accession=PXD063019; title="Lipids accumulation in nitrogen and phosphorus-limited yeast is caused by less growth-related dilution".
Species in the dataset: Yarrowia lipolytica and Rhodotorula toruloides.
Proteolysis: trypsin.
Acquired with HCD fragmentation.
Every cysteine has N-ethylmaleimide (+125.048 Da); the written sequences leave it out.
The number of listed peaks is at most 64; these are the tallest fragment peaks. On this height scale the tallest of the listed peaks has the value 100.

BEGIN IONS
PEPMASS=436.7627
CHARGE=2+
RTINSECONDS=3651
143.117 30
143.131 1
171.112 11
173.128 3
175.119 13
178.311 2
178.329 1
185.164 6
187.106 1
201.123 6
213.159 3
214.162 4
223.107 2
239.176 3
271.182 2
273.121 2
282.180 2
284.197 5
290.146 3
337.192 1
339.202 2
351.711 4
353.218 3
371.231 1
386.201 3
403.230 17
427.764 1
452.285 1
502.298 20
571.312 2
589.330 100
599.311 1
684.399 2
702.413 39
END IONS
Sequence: GLISVLDR
Est. probability: 0.99
Runners-up: n/a
PTMs: none; Theoretical neutral mass: 871.5127 Da; Intensity explained: 92%; Bonds covered: 6 of 7; Measured neutral mass: 871.511 Da; Order taken from the database: G1-L2
Peak labels: 143.117 a2+, 171.112 b2+, 173.128 internal IS-CO, 175.119 y1+, 185.164 internal VL-CO, 187.106 internal SV, 201.123 internal IS, 213.159 internal VL, 273.121 y2-NH3+, 284.197 b3+, 290.146 y2+, 351.711 y6++, 353.218 b4-H2O+, 371.231 b4+, 386.201 y3-NH3+, 403.230 y3+, 452.285 b5-H2O+, 502.298 y4+, 589.330 y5+, 684.399 y6-H2O+, 702.413 y6+